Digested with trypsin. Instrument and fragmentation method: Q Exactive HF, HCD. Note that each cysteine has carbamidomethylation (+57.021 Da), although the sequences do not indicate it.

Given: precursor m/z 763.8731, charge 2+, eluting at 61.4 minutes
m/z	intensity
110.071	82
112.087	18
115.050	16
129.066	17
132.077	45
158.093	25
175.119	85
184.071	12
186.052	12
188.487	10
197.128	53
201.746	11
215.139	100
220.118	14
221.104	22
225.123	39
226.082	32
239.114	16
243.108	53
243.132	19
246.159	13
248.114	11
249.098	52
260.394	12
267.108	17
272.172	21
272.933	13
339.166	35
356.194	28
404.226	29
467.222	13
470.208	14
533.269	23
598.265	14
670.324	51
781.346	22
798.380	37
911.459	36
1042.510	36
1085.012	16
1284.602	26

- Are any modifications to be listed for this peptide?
  No reportable modification.

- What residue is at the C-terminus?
  It is arginine (R).

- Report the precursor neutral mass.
  That works out to 1525.732 Da: (m/z − 1.00728) × 2.

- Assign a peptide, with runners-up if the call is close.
  EINQMLQHETQR
Reliability: 99%

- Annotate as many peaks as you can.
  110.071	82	immonium H
112.087	18	immonium R-NH3
115.050	16	none
129.066	17	none
132.077	45	none
158.093	25	y1-NH3
175.119	85	y1
184.071	12	none
186.052	12	none
188.487	10	none
197.128	53	none
201.746	11	none
215.139	100	a2
220.118	14	none
221.104	22	none
225.123	39	b2-H2O
226.082	32	none
239.114	16	internal HE-CO
243.108	53	internal NQ
243.132	19	b2
246.159	13	none
248.114	11	none
249.098	52	internal HE-H2O
260.394	12	none
267.108	17	internal HE
272.172	21	none
272.933	13	none
339.166	35	b3-H2O
356.194	28	internal INQ
404.226	29	y3
467.222	13	b4-H2O
470.208	14	none
533.269	23	y4
598.265	14	b5-H2O
670.324	51	y5
781.346	22	y6-NH3
798.380	37	y6
911.459	36	y7
1042.510	36	y8
1085.012	16	none
1284.602	26	y10